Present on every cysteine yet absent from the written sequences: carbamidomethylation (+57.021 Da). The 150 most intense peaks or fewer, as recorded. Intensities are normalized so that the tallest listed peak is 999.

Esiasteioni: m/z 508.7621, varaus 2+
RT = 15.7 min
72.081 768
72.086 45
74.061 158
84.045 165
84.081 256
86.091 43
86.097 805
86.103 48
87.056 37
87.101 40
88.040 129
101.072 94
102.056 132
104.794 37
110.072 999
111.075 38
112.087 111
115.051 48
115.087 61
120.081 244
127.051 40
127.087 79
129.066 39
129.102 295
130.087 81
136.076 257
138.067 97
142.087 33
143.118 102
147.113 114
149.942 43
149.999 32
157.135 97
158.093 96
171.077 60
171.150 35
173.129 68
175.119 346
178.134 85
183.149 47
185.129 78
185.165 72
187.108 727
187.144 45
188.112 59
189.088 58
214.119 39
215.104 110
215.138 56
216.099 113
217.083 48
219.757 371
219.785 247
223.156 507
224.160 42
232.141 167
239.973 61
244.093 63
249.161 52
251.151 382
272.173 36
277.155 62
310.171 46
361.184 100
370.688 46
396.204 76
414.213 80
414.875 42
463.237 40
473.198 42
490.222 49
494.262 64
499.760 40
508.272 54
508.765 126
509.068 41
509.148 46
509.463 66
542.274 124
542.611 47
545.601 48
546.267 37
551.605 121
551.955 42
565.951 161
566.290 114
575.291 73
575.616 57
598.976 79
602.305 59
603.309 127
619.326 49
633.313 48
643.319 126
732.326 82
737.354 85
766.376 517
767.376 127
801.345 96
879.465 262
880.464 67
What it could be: {"HLYIEEGR": "99%"}
PTMs: none
Monoisotopic mass: 1015.5087 Da
Intensity explained: 43%
Cleavages seen: 7 of 7
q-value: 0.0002
Observed mass: 1015.510 Da
Order not shown by the fragments: none
Identified fragments:
175.119,y1
232.141,y2
361.184,y3
490.222,y4
603.309,y5
766.376,y6
879.465,y7
251.151,b2
414.213,b3
158.093,y1-NH3
473.198,y4-NH3
396.204,b3-H2O
223.156,a2
499.760,precursor-H2O 2+
508.765,precursor 2+
84.045,imm E-H2O
86.097,imm L/I
102.056,imm E
110.072,imm H
112.087,imm R-NH3
136.076,imm Y
87.101,imm L/I iso1
111.075,imm H iso1
224.160,a2 iso1
767.376,y6 iso1
880.464,y7 iso1

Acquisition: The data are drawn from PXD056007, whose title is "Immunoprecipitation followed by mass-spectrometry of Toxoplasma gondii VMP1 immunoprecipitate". The biological material was derived from Toxoplasma gondii RH. Conditions of this sample: strain: RH TIR1; material: tachyzoites grown in human foreskin fibroblasts; genotype: VMP1 auxin-inducible degron, HA-tagged; treatment: no auxin (IAA); time: 48 h post-infection; extract: anti-HA immunoprecipitate. Enzyme used for proteolysis: trypsin. Acquisition details: instrument Q Exactive HF, fragmentation HCD.